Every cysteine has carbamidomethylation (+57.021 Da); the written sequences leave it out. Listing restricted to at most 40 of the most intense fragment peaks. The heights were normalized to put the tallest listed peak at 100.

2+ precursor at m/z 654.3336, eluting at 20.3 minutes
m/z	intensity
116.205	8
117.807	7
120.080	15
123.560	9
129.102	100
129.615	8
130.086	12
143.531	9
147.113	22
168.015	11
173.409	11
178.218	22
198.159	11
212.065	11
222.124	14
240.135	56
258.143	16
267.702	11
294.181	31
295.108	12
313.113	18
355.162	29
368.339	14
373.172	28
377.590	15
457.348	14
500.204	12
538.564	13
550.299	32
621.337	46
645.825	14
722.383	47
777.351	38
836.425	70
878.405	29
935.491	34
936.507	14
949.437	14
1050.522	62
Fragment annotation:
y1 +K: 147.113
y2 +F: 294.181
y5 +GAQ: 550.299
y6 +A: 621.337
y7 +T: 722.383
y8 +N: 836.425
y9 +V: 935.491
y10 +D: 1050.522
b2 +EK: 258.143
b3 +D: 373.172
y1-H2O: 129.102
y1-NH3: 130.086
b2-H2O: 240.135
b3-H2O: 355.162
prec-NH3^2: 645.825
immonium F: 120.080
Best match: EKDVNTAGAQFK
Confidence in the match: 99%
Modified residues: none
Chemical formula: C56H90N16O20
Monoisotopic mass: 1306.6517 Da
Bond coverage: 8 of 11
From protein: Hypothetical lipoprotein (Fjoh_3290, A5FER3)
Protein positions: 152-163
Order not fixed by the main ion series: E1-K2, G8-Q10

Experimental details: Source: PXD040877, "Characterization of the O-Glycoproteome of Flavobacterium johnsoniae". Organism: Flavobacterium johnsoniae UW101. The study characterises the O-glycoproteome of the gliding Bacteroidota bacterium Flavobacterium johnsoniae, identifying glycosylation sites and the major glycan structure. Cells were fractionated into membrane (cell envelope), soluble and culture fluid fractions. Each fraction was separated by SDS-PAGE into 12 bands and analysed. Sample details: strain: UW101; extract: SDS-PAGE gel bands, trypsin digest. Protein digestion was performed with trypsin. Tandem mass spectra were obtained on Orbitrap Fusion Lumos.